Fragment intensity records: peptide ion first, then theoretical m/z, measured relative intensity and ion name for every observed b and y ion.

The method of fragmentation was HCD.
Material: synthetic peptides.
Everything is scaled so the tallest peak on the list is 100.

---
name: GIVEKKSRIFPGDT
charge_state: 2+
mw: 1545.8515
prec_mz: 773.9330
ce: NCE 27
masses: [120.066,171.113,235.092,270.181,389.167,399.224,449.777,506.319,527.319,536.235,574.825,579.853,628.380,639.346,655.414,656.890,688.880,714.404,742.446,745.422,805.420,892.452,898.547,1011.631,1020.547,1148.642,1158.699,1277.685,1376.753]
heights: [1.0,14.0,2.0,20.0,100.0,10.0,1.0,3.0,2.0,18.0,14.0,27.0,13.0,14.0,7.0,9.0,26.0,80.0,4.0,3.0,6.0,26.0,6.0,14.0,34.0,17.0,68.0,12.0,3.0]
ion: ["y1","b2","y2","b3","y4","b4","b8 2+","b9 2+","b5","y5","y10 2+","b10 2+","b11 2+","y11 2+","b6","b12 2+","y12 2+","b13 2+","b7","y13 2+","y7","y8","b8","b9","y9","y10","b10","y11","y12"]

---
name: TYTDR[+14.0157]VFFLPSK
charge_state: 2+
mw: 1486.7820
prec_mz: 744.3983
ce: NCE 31
masses: [147.113,234.145,265.118,331.198,444.282,449.227,504.305,522.761,651.310,750.378,897.446,1044.515,1157.599,1223.678,1341.684]
heights: [15.0,16.0,2.0,100.0,9.0,2.0,3.0,1.0,2.0,2.0,11.0,32.0,90.0,2.0,8.0]
ion: ["y1","y2","b2","y3","y4","b7 2+","y8 2+","b8 2+","b5","b6","b7","b8","b9","y10","b11"]

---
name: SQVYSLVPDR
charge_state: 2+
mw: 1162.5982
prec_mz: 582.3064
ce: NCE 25
masses: [175.119,216.098,315.166,387.199,474.761,478.230,486.267,565.262,599.351,678.346,686.383,777.414,849.446,948.515]
heights: [5.0,100.0,48.0,46.0,1.0,6.0,24.0,2.0,17.0,4.0,47.0,3.0,80.0,51.0]
ion: ["y1","b2","b3","y3","y8 2+","b4","y4","b5","y5","b6","y6","b7","y7","y8"]

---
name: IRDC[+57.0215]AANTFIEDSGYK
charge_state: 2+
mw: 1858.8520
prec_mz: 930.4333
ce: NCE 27
masses: [147.113,367.198,454.230,698.299,1049.483,1162.567,1406.637]
heights: [50.0,25.0,100.0,50.0,25.0,50.0,100.0]
ion: ["y1","y3","y4","y6","b9","b10","b12"]